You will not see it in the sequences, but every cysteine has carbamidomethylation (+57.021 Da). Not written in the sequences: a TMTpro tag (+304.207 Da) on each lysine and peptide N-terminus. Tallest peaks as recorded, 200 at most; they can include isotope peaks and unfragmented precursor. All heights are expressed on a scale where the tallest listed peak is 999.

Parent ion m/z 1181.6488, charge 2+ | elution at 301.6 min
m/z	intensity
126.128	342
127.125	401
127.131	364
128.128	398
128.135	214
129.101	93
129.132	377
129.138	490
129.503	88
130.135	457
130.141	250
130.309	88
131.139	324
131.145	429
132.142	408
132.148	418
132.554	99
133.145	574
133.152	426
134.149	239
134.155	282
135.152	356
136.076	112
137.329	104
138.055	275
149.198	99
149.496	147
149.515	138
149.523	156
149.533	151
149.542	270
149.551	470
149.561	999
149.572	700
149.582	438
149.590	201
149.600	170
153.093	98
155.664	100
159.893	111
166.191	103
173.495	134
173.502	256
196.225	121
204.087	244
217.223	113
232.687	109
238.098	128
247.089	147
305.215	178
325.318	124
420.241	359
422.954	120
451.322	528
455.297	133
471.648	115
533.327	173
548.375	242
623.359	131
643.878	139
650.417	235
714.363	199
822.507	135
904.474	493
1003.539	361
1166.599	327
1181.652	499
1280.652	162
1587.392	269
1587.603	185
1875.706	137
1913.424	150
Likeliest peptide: DINQEVYNFLATAGAK
Match probability: 99%
PTMs: only the fixed ones
Calculated mass: 2361.2826 Da
Error: +0.2 ppm
Bonds covered: 9 of 15
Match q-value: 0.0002
Protein match: Aconitate hydratase, mitochondrial (Aco2, Q99KI0)
Species: Mus musculus
Neutral mass: 2361.283 Da
Order not shown by the fragments: N3-E5, F9-L10, A11-T12, A13-A15
What each peak is:
m/z 126.128: tag reporter
m/z 127.125: tag reporter
m/z 127.131: tag reporter
m/z 128.128: tag reporter
m/z 128.135: tag reporter
m/z 129.132: tag reporter
m/z 129.138: tag reporter
m/z 130.135: tag reporter
m/z 130.141: tag reporter
m/z 131.139: tag reporter
m/z 131.145: tag reporter
m/z 132.142: tag reporter
m/z 132.148: tag reporter
m/z 133.145: tag reporter
m/z 133.152: tag reporter
m/z 134.149: tag reporter
m/z 134.155: tag reporter
m/z 135.152: tag reporter
m/z 136.076: Imm-Y
m/z 305.215: cleaved tag
m/z 420.241: b1
m/z 451.322: y1
m/z 533.327: b2
m/z 650.417: y4
m/z 822.507: y6
m/z 904.474: b5
m/z 1003.539: b6
m/z 1166.599: b7
m/z 1181.652: precursor^2
m/z 1280.652: b8

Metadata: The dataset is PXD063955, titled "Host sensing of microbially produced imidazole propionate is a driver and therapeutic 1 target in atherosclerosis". The sample analysed here came from Mus musculus. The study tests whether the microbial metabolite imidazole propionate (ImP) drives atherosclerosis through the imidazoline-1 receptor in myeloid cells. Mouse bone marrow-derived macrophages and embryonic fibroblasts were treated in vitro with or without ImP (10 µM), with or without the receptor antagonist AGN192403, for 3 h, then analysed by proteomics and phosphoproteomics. The protein sample was treated with trypsin for digestion. Fragmentation was carried out by HCD, with Orbitrap Fusion as the instrument.